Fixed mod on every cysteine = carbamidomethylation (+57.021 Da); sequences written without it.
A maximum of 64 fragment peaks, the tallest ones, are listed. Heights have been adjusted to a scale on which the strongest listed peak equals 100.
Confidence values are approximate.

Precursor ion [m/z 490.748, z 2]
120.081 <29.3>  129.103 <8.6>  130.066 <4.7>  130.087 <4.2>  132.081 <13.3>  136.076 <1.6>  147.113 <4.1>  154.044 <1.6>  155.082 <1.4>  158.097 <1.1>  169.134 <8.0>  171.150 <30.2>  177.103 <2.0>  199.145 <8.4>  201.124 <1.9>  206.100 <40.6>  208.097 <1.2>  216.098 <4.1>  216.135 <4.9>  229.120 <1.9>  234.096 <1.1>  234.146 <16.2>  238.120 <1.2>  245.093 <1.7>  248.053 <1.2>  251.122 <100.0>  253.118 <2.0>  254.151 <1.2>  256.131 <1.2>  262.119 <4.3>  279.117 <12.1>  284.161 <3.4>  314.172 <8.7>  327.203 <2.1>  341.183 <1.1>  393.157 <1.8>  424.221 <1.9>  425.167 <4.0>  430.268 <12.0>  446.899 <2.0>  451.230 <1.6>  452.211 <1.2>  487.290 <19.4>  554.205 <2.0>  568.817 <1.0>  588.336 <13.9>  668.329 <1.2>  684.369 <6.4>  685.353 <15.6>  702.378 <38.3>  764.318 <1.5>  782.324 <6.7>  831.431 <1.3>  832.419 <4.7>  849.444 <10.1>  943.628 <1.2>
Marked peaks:
* 120.081 = Imm-F
* 129.103 = y1-H2O
* 130.087 = y1-NH3
* 147.113 = y1
* 155.082 = int GP
* 216.098 = int NT
* 216.135 = y2-H2O
* 234.146 = y2
* 238.120 = int TGP-H2O
* 251.122 = a2
* 254.151 = int GPV
* 256.131 = int TGP
* 262.119 = int FN
* 279.117 = b2
* 284.161 = int PVS
* 341.183 = int GPVS
* 393.157 = b3
* 430.268 = y4
* 487.290 = y5
* 588.336 = y6
* 684.369 = y7-H2O
* 685.353 = y7-NH3
* 702.378 = y7
* 831.431 = y8-H2O
* 832.419 = y8-NH3
* 849.444 = y8
Peptide candidates:
1. MFNTGPVSK, 99%
PTMs: none | Chemical formula: C43H69N11O13S | Calculated monoisotopic mass: 979.4797 Da | Bonds covered: 7 of 8 | From protein: Lysophosphatidic acid receptor 3 (LPAR3, Q9UBY5) | Location: 87-95 | Order taken from the database: P6-V7

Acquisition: Species: Homo sapiens. Ion dissociation was performed by HCD.